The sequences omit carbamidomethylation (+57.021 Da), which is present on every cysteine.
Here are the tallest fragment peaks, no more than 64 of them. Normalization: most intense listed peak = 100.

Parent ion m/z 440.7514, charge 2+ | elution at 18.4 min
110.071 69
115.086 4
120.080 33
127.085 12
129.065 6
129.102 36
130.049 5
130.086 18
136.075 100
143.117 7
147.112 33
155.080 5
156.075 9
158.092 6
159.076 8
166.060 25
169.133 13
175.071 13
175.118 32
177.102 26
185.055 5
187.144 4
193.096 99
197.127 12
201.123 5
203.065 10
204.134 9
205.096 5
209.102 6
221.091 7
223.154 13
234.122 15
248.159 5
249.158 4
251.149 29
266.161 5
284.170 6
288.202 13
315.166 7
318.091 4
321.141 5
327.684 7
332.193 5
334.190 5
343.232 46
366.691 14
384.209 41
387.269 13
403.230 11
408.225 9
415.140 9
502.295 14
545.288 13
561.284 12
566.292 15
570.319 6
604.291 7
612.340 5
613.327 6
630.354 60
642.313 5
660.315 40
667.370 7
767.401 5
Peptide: LHQDIVR
Confidence: fairly high, 95%
Modified residues: none
Theoretical neutral mass: 879.4926 Da
Precursor mass error: -5.0 ppm
Explained intensity: 27%
Bond coverage: 5 of 6
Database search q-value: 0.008
Organism: Homo sapiens
Precursor neutral mass: 879.488 Da
Fragment ions:
ion	m/z
immonium H	110.071
y5	630.354
y6^2	384.209
y1	175.118
b2	251.149
y4	502.295
a2	223.154
y3	387.269
y5-NH3	613.327
y1-NH3	158.092
y5-H2O	612.340

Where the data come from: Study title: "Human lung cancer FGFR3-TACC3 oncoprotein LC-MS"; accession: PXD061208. The sample under study is from Homo sapiens. The sample: strain: A549; material: cell lysate immunoprecipitate; genotype: FGFR3 overexpression; extract: anti-FLAG immunoprecipitation. Digest: trypsin. Acquisition details: instrument Orbitrap Exploris 480, fragmentation HCD.